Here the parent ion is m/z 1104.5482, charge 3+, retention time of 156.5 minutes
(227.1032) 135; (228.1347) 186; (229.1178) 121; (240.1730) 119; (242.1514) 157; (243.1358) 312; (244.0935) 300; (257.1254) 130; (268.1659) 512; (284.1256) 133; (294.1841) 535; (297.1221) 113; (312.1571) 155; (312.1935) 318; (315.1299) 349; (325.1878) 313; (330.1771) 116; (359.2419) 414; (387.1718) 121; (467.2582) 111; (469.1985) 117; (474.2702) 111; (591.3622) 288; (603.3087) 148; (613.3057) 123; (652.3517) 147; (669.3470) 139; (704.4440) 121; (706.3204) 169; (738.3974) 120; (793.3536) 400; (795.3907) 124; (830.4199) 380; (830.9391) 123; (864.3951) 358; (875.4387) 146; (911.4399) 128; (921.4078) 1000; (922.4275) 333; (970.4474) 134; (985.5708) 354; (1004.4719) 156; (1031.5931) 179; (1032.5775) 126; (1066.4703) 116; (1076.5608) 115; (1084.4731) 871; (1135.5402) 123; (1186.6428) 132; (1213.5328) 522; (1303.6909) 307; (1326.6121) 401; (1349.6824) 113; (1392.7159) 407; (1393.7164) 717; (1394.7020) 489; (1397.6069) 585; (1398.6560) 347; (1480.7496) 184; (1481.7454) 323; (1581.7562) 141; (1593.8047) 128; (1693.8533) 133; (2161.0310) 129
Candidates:
* VLGAHILGPGAGEMINEAALALEYGASCEDIAR: highly likely, 90%
PTMs: none | Formula: C143H231N39O47S2 | Monoisotopic mass: 3310.6326 Da | Precursor error: -3.0 ppm | Share of listed intensity explained: 45% | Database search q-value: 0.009 | Protein's organism: Felis catus | Precursor neutral mass: 3310.623 Da
Peak labels:
y3 359.24
y4 474.27
y5 603.31
y6 706.32
y7 793.35
y8 864.40
y9 921.41
y10 1084.47
y11 1213.53
y12 1326.61
y15 1581.76
b6 591.36
b7 704.44
b14 1303.69
b14(2+) 652.35
b17(2+) 830.42
y10-H2O 1066.47
int LGA 242.15
int LGP 268.17
int NEA-H2O 297.12
int NEA 315.13
int LGPG 325.19

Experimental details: Organism: Felis catus. Conditions of this sample: material: brain tissue; health: healthy. Enzyme used for proteolysis: trypsin. Spectra were acquired by HCD fragmentation; the instrument was Q Exactive HF.